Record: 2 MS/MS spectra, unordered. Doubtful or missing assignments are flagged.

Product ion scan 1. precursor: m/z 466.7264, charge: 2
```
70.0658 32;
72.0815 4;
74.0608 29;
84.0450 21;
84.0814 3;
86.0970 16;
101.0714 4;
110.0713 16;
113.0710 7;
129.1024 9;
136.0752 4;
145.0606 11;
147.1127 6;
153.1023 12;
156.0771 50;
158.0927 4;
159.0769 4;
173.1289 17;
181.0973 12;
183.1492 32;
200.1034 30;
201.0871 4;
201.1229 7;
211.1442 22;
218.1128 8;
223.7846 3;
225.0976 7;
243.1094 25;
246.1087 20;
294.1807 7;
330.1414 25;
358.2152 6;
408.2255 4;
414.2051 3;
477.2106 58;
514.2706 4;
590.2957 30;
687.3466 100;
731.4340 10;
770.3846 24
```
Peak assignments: y1 (156.08), y2 (243.11), y3 (330.14), y4 (477.21), y5 (590.30), y6 (687.35), b2 (145.06), b3 (246.11), y2-H2O (225.10), y7-H2O (770.38), y8-H2O^2 (414.21), a3 (218.11), int(GT) (159.08), int(PL-CO) (183.15), int(PL) (211.14), int(PLF) (358.22), Imm-P (70.07), Imm-T (74.06), Imm-L/I (86.10), Imm-H (110.07)
Peptide candidates:
1. SGTPLFSSH	secure, 99%
Formula: C41H61N11O14
Mass error: -1.8 ppm
Backbone bonds with an ion: 7 of 8
Protein match: Fructose-bisphosphate aldolase (BJF96_g46, A0A2J8D910)
Specificity: one end was not made by the enzyme

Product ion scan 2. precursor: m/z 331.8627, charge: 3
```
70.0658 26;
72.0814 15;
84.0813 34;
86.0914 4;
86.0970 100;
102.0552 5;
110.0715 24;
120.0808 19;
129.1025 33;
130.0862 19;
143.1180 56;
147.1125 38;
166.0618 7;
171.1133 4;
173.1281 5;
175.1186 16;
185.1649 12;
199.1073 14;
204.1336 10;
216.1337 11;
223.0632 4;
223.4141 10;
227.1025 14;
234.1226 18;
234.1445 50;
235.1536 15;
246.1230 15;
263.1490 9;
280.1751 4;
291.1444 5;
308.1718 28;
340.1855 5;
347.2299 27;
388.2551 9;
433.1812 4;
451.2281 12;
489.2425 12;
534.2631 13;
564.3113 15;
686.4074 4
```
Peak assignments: y1 (147.11), y2 (234.14), y3 (347.23), y6 (686.41), b1 (171.11), b2 (308.17), b4 (534.26), y1-H2O (129.10), y1-NH3 (130.09), y2-H2O (216.13), a1 (143.12), a2 (280.18), int(PE-CO) (199.11), int(PE) (227.10), int(PEL) (340.19), Imm-P (70.07), Imm-K-NH3 (84.08), Imm-L/I (86.10), Imm-E (102.06), Imm-H (110.07)
Peptide candidates:
1. (cam)-LHPELLSK	favoured, 80%
2. LH(cam)PELLSK	outside chance, 5%
These differ only in where the modification sits.
Protein match: Fructose-bisphosphate aldolase (BJF96_g46, A0A2J8D910)

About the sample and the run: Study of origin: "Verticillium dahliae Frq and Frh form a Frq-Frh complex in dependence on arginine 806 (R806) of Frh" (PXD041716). The sample originates from Verticillium dahliae JR2. Mycelia grown 2 days in simulated xylem medium in light; GFP-trap pull-down; chloroform-methanol extraction; trypsin digestion with RapiGest; StageTip cleanup; LC-MS/MS on Q Exactive HF (HCD); MaxQuant/Perseus label-free analysis. Proteolysis was carried out with trypsin. The measurements were made on Q Exactive HF. Processing: isotope clusters collapsed and converted to charge 1; other peaks left as measured.